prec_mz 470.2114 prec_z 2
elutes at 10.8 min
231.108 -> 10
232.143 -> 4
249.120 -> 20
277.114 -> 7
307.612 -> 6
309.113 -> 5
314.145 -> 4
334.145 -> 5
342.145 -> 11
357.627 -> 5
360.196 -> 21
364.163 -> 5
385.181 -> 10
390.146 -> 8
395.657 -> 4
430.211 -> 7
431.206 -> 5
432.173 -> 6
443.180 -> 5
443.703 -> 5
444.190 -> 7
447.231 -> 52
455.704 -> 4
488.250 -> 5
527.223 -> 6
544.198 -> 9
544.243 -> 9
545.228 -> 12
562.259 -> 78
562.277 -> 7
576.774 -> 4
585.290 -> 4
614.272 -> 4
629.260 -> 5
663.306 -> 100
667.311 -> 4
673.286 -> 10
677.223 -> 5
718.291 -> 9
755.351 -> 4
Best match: EFTDSQGR
Confidence in the match: near certain
Close rivals: nothing close
PTMs: none; Monoisotopic mass: 938.4094 Da; Protein's organism: Caulobacter vibrioides; Observed mass: 938.408 Da; Order taken from the database: E1-F2, G7-R8
Peaks accounted for: 232.14 y2, 249.12 a2, 277.11 b2, 360.20 y3, 430.21 y4-NH3, 432.17 int. TDSQ, 447.23 y4, 544.24 y5-H2O, 545.23 y5-NH3, 562.26 y5, 663.31 y6

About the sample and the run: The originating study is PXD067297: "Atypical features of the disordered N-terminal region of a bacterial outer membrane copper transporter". Sample source (organism): Caulobacter vibrioides NA1000. Proteins were cut into peptides with trypsin. Note that the instrument was timsTOF Pro.